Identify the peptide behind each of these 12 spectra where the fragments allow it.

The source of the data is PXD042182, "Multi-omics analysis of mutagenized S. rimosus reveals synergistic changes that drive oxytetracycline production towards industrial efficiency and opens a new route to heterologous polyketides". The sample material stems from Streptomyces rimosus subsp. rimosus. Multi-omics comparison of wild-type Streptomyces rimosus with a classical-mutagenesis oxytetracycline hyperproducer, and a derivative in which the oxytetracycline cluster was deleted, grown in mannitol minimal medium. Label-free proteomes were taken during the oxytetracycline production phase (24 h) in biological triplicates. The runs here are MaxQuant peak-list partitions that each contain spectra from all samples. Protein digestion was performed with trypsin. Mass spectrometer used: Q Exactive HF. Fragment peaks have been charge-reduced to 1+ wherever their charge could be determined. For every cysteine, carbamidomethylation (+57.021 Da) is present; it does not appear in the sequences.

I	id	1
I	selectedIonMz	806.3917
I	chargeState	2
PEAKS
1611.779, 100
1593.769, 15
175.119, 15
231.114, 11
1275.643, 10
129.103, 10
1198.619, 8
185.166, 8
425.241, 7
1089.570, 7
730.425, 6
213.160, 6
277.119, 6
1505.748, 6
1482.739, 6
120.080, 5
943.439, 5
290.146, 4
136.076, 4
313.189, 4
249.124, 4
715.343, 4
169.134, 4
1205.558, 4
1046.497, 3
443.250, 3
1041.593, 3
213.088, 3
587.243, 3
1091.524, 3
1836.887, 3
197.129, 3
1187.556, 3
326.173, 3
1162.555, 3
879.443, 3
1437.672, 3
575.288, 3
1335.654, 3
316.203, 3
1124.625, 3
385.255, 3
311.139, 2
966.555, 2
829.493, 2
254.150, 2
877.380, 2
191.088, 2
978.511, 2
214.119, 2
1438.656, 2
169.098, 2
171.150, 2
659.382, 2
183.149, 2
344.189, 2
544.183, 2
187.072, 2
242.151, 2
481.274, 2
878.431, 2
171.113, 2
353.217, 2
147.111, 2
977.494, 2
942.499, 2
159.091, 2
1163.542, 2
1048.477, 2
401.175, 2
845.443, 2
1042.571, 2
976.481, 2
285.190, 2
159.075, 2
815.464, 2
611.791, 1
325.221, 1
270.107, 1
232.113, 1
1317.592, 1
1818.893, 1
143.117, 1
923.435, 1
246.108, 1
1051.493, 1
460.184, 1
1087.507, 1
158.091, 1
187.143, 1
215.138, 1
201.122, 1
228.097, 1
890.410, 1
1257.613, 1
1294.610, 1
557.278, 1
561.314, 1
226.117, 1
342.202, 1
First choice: EFLSAGLGFDREDR (very likely)
Calculated monoisotopic mass: 1610.7689 Da
Intensity explained: 40%
Backbone bonds with an ion: 6 of 13
From protein: Adenylyl-sulfate kinase (sat/cysC, A0ABY3YXN9)
Protein positions: 68-81
Species: Streptomyces rimosus
Labelled peaks: immonium F = 120.080, y1-NH3+ = 158.091, y1+ = 175.119, a2+ = 249.124, b2+ = 277.119, y2+ = 290.146, y3-H2O+ = 401.175, y4-H2O+ = 557.278, y4+ = 575.288, y11++ = 611.791, y7-NH3+ = 877.380, y9-H2O+ = 1046.497, y11-NH3+ = 1205.558, y12+ = 1335.654, b13+ = 1437.672, y13+ = 1482.739, parent+ = 1611.779

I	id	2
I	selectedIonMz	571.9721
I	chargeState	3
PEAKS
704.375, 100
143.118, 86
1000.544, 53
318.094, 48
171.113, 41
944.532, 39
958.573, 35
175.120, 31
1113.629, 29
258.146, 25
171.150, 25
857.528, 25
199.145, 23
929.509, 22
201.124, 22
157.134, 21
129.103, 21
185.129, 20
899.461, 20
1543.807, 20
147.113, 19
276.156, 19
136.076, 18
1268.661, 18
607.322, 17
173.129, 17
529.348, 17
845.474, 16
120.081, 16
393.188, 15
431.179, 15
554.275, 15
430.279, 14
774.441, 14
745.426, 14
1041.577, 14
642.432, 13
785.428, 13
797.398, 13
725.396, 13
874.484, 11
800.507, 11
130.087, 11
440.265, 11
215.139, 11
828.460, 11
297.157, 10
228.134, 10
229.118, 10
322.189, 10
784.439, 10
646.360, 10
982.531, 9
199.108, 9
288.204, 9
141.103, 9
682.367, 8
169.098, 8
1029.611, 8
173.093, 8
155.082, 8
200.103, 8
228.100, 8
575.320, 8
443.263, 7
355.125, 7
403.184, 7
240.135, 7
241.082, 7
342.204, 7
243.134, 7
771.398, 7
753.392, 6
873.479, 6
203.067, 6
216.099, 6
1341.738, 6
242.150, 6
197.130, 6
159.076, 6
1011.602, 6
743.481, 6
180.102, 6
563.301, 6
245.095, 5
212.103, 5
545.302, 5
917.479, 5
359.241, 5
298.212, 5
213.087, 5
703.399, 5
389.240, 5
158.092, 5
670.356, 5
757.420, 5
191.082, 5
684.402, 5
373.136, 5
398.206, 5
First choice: AVSDDLLATARPIDEK (near certain)
Calculated monoisotopic mass: 1712.8945 Da
Intensity explained: 32%
Backbone bonds with an ion: 10 of 15
From protein: Chaperonin GroEL (groL2, A0ABY3Z609)
Protein positions: 125-140
Species: Streptomyces rimosus
Labelled peaks: y1-H2O+ = 129.103, y1-NH3+ = 130.087, a2+ = 143.118, y1+ = 147.113, b2+ = 171.113, b3-H2O+ = 240.135, b3+ = 258.146, y2+ = 276.156, internal LLA = 298.212, internal SDD = 318.094, internal DLL = 342.204, internal SDDL = 431.179, y6+ = 757.420, y7+ = 828.460, y8+ = 929.509, y9-H2O+ = 982.531, y9+ = 1000.544, y10+ = 1113.629, y12+ = 1341.738, y14+ = 1543.807

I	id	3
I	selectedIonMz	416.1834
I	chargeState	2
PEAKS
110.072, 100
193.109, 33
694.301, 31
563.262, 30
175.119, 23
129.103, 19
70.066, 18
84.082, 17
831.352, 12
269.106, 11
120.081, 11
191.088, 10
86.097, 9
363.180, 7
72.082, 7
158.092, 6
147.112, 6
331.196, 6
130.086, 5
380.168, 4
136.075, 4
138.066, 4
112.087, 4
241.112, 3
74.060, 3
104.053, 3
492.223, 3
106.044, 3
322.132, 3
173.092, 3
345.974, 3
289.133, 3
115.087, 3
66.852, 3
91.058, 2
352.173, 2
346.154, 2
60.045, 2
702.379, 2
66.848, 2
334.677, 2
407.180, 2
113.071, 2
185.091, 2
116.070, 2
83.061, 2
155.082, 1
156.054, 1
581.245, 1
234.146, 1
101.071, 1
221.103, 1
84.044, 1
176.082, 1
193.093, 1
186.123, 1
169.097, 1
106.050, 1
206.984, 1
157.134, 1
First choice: HMAEGMR (near certain)
Calculated monoisotopic mass: 830.3527 Da
Intensity explained: 52%
Backbone bonds with an ion: 5 of 6
From protein: Kynurenine formamidase (kynB, A0ABY3YT93)
Protein positions: 33-39
Species: Streptomyces rimosus
Labelled peaks: immonium E-H2O = 84.044, immonium M = 104.053, immonium H = 110.072, immonium R-NH3 = 112.087, y1-NH3+ = 158.092, y1+ = 175.119, a2+ = 241.112, b2+ = 269.106, y2-NH3+ = 289.133, b3-H2O+ = 322.132, y3-NH3+ = 346.154, y3+ = 363.180, parent-H2O++ = 407.180, y4+ = 492.223, y5+ = 563.262, y6+ = 694.301

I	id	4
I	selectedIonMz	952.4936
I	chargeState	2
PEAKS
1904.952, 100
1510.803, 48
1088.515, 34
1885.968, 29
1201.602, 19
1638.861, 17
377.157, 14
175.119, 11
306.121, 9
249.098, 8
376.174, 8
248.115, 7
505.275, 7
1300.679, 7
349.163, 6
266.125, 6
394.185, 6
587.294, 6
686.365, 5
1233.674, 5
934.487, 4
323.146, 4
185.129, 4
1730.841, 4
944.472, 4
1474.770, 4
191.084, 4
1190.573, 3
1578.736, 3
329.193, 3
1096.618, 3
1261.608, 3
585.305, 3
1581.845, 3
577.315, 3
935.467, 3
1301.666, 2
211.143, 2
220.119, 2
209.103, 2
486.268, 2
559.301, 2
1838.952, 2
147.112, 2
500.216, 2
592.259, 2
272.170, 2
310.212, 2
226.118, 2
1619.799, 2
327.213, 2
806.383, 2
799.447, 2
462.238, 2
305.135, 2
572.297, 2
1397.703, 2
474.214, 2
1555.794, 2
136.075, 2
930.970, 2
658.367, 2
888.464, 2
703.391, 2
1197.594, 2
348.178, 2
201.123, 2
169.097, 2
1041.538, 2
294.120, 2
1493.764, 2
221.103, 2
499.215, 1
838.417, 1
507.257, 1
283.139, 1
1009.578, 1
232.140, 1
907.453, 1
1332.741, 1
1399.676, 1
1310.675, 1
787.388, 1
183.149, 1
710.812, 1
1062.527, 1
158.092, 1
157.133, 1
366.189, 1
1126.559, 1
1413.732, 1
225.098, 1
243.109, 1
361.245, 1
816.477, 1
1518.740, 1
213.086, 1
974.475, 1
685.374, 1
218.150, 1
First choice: QHGAPLVLPNAWDTASAR (near certain)
Calculated monoisotopic mass: 1902.9700 Da
Intensity explained: 48%
Backbone bonds with an ion: 10 of 17
From protein: Carboxyvinyl-carboxyphosphonate phosphorylmutase (bcpA1, A0ABY3YUX1)
Protein positions: 32-49
Species: Streptomyces rimosus
Labelled peaks: y1-NH3+ = 158.092, internal AP = 169.097, y1+ = 175.119, internal PL-CO = 183.149, internal PL = 211.143, internal GAP = 226.118, b2-H2O+ = 248.115, b2-NH3+ = 249.098, b2+ = 266.125, internal PNA = 283.139, b3-H2O+ = 305.135, b3-NH3+ = 306.121, internal PLV = 310.212, b3+ = 323.146, a4+ = 366.189, b4-H2O+ = 376.174, b4-NH3+ = 377.157, b4+ = 394.185, b5-NH3+ = 474.214, y5+ = 505.275, b6-NH3+ = 587.294, b7-H2O+ = 685.374, b7-NH3+ = 686.365, b7+ = 703.391, b8-NH3+ = 799.447, y7+ = 806.383, b8+ = 816.477, y17++ = 888.464, y10+ = 1088.515, y11+ = 1201.602, y12+ = 1300.679, y14-NH3+ = 1493.764, y14+ = 1510.803, y15+ = 1581.845, y16+ = 1638.861

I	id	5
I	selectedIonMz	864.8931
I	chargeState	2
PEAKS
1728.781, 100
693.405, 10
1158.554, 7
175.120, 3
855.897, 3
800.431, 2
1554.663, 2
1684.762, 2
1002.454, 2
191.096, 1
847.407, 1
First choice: (+42.01)-TQPSDRPESSTGPGDR (toss-up)
Labelled peaks: y1+ = 175.120, parent-H2O++ = 855.897, y10+ = 1002.454, y11+ = 1158.554, b15+ = 1554.663, parent+ = 1728.781

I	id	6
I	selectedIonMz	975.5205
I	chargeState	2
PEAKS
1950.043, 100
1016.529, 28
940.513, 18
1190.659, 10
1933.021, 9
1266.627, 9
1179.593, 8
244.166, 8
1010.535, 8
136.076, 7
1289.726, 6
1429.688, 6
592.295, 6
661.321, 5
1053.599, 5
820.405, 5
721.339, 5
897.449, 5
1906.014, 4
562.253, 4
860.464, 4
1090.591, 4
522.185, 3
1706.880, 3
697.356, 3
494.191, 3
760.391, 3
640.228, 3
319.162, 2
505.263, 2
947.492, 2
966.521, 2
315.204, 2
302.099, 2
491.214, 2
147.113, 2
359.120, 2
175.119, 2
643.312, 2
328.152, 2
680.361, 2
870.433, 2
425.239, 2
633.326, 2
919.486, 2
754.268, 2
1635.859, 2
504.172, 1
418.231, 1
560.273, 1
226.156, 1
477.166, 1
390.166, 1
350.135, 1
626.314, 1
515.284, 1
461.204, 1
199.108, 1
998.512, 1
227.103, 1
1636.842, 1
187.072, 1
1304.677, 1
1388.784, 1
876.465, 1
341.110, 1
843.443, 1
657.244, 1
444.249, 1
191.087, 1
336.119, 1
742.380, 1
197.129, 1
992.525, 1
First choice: TPEYAVVHLPAGSIAEAPK (near certain)
Calculated monoisotopic mass: 1949.0258 Da
Intensity explained: 60%
Backbone bonds with an ion: 13 of 18
From protein: Aminomethyltransferase (gcvT2, A0ABY3Z0Z4)
Protein positions: 138-156
Species: Streptomyces rimosus
Labelled peaks: immonium Y = 136.076, y1+ = 147.113, b2+ = 199.108, y2-H2O+ = 226.156, y2+ = 244.166, y3+ = 315.204, b3+ = 328.152, internal PEY = 390.166, y4+ = 444.249, internal PEYA = 461.204, b4+ = 491.214, y5+ = 515.284, internal PEYAV = 560.273, b5+ = 562.253, a6+ = 633.326, b6-H2O+ = 643.312, b6+ = 661.321, b7-H2O+ = 742.380, b7+ = 760.391, y17++ = 876.465, b8+ = 897.449, y10+ = 940.513, parent-H2O++ = 966.521, b9-H2O+ = 992.525, b9+ = 1010.535, y11+ = 1053.599, y12+ = 1190.659, y13+ = 1289.726, b13-H2O+ = 1304.677, y14+ = 1388.784, b17+ = 1706.880, parent+ = 1950.043

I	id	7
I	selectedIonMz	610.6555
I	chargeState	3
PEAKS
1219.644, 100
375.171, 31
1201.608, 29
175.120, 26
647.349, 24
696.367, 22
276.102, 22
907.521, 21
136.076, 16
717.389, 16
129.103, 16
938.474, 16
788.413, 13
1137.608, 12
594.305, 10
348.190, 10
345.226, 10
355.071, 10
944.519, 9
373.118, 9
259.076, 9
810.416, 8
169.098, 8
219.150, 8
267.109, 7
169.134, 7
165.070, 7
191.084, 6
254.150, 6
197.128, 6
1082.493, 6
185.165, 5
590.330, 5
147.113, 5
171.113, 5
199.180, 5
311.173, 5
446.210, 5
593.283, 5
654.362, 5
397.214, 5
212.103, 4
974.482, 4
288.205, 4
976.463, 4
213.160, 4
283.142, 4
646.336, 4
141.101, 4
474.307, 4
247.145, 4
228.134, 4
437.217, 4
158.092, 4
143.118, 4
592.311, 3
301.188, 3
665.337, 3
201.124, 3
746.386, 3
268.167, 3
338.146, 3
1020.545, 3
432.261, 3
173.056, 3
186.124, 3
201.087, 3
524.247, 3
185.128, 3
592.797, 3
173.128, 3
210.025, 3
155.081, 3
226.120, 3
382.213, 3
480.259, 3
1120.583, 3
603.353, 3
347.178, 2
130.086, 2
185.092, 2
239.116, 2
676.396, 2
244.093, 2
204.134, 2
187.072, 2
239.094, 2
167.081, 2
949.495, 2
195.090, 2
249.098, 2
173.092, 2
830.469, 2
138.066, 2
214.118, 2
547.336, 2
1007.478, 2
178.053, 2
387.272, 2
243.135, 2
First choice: DGAGKPAVPVGAYGSAVSAR (near certain)
Calculated monoisotopic mass: 1828.9432 Da
Intensity explained: 20%
Backbone bonds with an ion: 11 of 19
From protein: ABC transporter-binding protein (SRIMR7_27695, A0ABY3Z724)
Protein positions: 297-316
Species: Streptomyces rimosus
Labelled peaks: immonium Y = 136.076, y1-NH3+ = 158.092, b2+ = 173.056, y1+ = 175.120, b3+ = 244.093, b9++ = 397.214, y4+ = 432.261, y6+ = 590.330, b13++ = 592.311, y7+ = 647.349, b8+ = 696.367, y8+ = 810.416, y10+ = 938.474, b11+ = 949.495, b12+ = 1020.545

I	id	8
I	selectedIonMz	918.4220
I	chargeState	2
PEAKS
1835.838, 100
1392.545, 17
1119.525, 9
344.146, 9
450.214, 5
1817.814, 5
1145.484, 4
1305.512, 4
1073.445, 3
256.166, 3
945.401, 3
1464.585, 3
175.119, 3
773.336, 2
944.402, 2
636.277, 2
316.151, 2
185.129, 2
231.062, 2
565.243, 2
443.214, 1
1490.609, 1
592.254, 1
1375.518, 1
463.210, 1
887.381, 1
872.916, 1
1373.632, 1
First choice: ALAVSCDIREEEQCR (very likely)
Calculated monoisotopic mass: 1834.8302 Da
Intensity explained: 64%
Backbone bonds with an ion: 6 of 14
From protein: Oxidoreductase YghA (yghA, A0ABY3ZC41)
Protein positions: 104-118
Species: Streptomyces rimosus
Labelled peaks: y1+ = 175.119, b2+ = 185.129, b3+ = 256.166, y3+ = 463.210, y4+ = 592.254, y8+ = 1119.525, b12+ = 1373.632, y11-NH3+ = 1464.585, parent+ = 1835.838

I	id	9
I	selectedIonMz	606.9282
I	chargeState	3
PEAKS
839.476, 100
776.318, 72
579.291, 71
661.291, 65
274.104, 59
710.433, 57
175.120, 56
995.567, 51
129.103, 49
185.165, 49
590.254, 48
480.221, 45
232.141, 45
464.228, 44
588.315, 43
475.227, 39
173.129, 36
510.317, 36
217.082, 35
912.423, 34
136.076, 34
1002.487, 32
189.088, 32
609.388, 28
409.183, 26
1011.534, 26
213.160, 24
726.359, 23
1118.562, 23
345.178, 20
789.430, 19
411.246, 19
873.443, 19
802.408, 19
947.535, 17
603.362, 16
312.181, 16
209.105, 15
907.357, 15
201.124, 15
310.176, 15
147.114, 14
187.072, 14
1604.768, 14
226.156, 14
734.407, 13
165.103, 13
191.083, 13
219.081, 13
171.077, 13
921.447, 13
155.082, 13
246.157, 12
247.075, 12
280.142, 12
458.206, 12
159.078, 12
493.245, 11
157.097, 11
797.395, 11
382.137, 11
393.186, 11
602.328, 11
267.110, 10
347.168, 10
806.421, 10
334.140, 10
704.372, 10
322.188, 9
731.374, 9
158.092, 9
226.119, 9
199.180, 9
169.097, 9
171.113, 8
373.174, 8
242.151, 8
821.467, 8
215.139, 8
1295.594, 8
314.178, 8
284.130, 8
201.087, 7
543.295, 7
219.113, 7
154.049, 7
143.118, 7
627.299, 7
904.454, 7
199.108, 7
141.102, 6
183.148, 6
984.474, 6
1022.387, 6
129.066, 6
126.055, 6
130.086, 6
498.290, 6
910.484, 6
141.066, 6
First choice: AAHEAVFADMDADQDGR (near certain)
Calculated monoisotopic mass: 1817.7639 Da
Intensity explained: 29%
Backbone bonds with an ion: 14 of 16
From protein: Calerythrin (SRIMR7_39055, A0ABY3ZEB1)
Protein positions: 55-71
Species: Streptomyces rimosus
Labelled peaks: y1-NH3+ = 158.092, y1+ = 175.120, y2+ = 232.141, b3+ = 280.142, internal FAD = 334.140, y3+ = 347.168, b4+ = 409.183, y4+ = 475.227, b5+ = 480.221, b6+ = 579.291, y5+ = 590.254, y6+ = 661.291, b7+ = 726.359, y7+ = 776.318, b8+ = 797.395, y8+ = 907.357, b9+ = 912.423, y9+ = 1022.387

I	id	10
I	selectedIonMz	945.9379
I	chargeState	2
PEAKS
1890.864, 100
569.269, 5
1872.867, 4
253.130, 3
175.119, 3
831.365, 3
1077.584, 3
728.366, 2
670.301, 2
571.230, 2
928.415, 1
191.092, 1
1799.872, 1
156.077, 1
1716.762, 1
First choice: FCSNCGAPLRPGAQAER (toss-up)
Labelled peaks: y1+ = 175.119, y7+ = 728.366, y10-NH3+ = 1077.584, b16+ = 1716.762, parent+ = 1890.864

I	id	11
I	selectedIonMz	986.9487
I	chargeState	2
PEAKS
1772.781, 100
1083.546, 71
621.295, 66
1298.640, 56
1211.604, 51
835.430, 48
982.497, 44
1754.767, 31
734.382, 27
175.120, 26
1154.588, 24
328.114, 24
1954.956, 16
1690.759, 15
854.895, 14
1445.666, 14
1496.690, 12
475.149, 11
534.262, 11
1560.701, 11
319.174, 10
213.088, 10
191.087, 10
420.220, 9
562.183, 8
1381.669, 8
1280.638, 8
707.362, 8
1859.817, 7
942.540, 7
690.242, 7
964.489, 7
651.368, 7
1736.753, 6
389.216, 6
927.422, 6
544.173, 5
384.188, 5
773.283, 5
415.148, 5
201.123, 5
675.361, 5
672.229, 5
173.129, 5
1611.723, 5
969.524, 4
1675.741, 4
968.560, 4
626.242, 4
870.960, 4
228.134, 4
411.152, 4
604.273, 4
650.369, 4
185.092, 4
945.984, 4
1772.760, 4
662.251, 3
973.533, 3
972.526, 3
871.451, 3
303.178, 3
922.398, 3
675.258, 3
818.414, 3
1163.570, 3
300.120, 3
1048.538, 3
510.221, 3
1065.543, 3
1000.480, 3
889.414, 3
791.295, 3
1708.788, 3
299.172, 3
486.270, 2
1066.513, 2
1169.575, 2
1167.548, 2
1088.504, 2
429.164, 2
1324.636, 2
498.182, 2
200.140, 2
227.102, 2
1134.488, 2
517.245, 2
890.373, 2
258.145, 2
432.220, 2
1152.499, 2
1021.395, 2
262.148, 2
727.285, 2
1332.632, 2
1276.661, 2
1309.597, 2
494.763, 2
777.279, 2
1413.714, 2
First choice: ISPDDM(+15.99)SGATFTISNTGSR (near certain)
Calculated monoisotopic mass: 1971.8844 Da
Intensity explained: 74%
Backbone bonds with an ion: 18 of 18
From protein: Dihydrolipoamide acetyltransferase component of pyruvate dehydrogenase complex (dlaT, A0ABY3Z7Y8)
Protein positions: 509-527
Species: Streptomyces rimosus
Labelled peaks: a2+ = 173.129, y1+ = 175.120, internal SP = 185.092, b2+ = 201.123, internal PD = 213.088, y2+ = 262.148, internal SPD = 300.120, y3+ = 319.174, internal PDD = 328.114, internal SPDD = 415.148, y4+ = 420.220, internal PDDM(+15.99) = 475.149, b5-H2O+ = 510.221, y5-NH3+ = 517.245, y5+ = 534.262, internal PDDM(+15.99)S = 562.183, y6-NH3+ = 604.273, y6+ = 621.295, b6+ = 675.258, y7+ = 734.382, y8-NH3+ = 818.414, y8+ = 835.430, y9-H2O+ = 964.489, y9+ = 982.497, y10-H2O+ = 1065.543, y10-NH3+ = 1066.513, y10+ = 1083.546, y11+ = 1154.588, y12+ = 1211.604, y13-H2O+ = 1280.638, y13+ = 1298.640, y14-CH4SO+ = 1381.669, y14+ = 1445.666, y15+ = 1560.701, y16-CH4SO+ = 1611.723, y16+ = 1675.741, y17-CH4SO+ = 1708.788, y17-H2O+ = 1754.767, y17+ = 1772.781, y18+ = 1859.817

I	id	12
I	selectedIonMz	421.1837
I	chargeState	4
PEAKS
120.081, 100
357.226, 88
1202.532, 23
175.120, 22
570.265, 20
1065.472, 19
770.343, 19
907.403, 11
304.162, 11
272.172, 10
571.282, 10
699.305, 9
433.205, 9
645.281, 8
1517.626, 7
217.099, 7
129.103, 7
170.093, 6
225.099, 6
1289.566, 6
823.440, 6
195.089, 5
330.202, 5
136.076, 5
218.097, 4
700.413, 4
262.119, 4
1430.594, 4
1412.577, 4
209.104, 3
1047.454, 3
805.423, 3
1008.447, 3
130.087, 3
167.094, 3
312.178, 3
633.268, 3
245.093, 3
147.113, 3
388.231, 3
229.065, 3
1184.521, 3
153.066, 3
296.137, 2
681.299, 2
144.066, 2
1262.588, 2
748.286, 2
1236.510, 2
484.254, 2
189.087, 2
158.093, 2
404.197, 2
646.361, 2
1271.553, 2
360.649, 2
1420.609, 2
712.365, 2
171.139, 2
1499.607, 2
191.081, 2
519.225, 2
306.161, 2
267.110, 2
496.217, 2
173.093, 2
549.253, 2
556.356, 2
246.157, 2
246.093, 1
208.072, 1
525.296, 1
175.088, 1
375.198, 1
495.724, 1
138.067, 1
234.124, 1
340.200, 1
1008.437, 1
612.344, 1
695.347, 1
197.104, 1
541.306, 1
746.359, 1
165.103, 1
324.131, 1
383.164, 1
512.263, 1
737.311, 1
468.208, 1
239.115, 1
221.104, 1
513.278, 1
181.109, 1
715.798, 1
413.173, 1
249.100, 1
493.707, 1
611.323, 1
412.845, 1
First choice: FNMSHGTHAEHEER (near certain)
Calculated monoisotopic mass: 1680.7063 Da
Intensity explained: 57%
Backbone bonds with an ion: 12 of 13
From protein: Pyruvate kinase (pyk1, A0ABY3YYB1)
Protein positions: 33-46
Species: Streptomyces rimosus
Labelled peaks: immonium F = 120.081, y1-NH3+ = 158.093, internal HG-CO = 167.094, y1+ = 175.120, internal HA-CO = 181.109, internal HG = 195.089, internal SH-CO = 197.104, internal HA = 209.104, internal NM-CO = 218.097, internal TH-H2O = 221.104, internal SH = 225.099, a2+ = 234.124, internal TH = 239.115, b2-NH3+ = 245.093, internal NM = 246.093, internal EH-H2O = 249.100, b2+ = 262.119, internal EH = 267.110, internal HGT = 296.137, y2+ = 304.162, y3+ = 433.205, y8-H2O++ = 495.724, y8-NH3++ = 496.217, y4+ = 570.265, y11++ = 645.281, y5-H2O+ = 681.299, y5+ = 699.305, y6+ = 770.343, y7+ = 907.403, y8+ = 1008.447, y9-H2O+ = 1047.454, y9+ = 1065.472, y10-H2O+ = 1184.521, y10+ = 1202.532, y11-H2O+ = 1271.553, y11+ = 1289.566, y12+ = 1420.609, y13-NH3+ = 1517.626